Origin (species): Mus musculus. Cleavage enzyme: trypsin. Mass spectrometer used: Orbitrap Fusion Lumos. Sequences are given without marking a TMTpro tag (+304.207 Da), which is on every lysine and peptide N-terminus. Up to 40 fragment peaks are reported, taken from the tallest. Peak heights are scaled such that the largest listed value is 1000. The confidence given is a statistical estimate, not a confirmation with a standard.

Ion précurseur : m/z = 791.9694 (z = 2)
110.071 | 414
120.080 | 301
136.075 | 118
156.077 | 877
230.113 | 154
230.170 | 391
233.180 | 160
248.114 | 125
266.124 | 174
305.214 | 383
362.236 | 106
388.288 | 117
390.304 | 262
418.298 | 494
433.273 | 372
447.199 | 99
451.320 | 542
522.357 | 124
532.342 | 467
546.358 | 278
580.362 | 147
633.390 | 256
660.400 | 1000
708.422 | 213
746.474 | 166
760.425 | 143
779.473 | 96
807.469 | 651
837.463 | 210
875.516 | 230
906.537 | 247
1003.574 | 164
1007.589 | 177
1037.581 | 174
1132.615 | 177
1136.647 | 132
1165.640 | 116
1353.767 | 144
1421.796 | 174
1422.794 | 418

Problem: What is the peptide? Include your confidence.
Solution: LQSLEQEK
ID confidence: 99%

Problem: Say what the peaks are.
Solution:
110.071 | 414 none
120.080 | 301 none
136.075 | 118 none
156.077 | 877 none
230.113 | 154 none
230.170 | 391 none
233.180 | 160 none
248.114 | 125 none
266.124 | 174 none
305.214 | 383 cleaved tag
362.236 | 106 none
388.288 | 117 none
390.304 | 262 a1
418.298 | 494 b1
433.273 | 372 none
447.199 | 99 none
451.320 | 542 y1
522.357 | 124 none
532.342 | 467 none
546.358 | 278 b2
580.362 | 147 y2
633.390 | 256 b3
660.400 | 1000 none
708.422 | 213 y3
746.474 | 166 b4
760.425 | 143 none
779.473 | 96 none
807.469 | 651 none
837.463 | 210 y4
875.516 | 230 b5
906.537 | 247 none
1003.574 | 164 b6
1007.589 | 177 none
1037.581 | 174 y6
1132.615 | 177 b7
1136.647 | 132 none
1165.640 | 116 y7
1353.767 | 144 none
1421.796 | 174 none
1422.794 | 418 none

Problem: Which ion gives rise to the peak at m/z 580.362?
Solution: The m/z 580.362 peak is y2, meaning the last 2 residues (EK), charge 1+.

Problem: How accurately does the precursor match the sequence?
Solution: m/z (calc) = 791.9684; error = +1.2 ppm.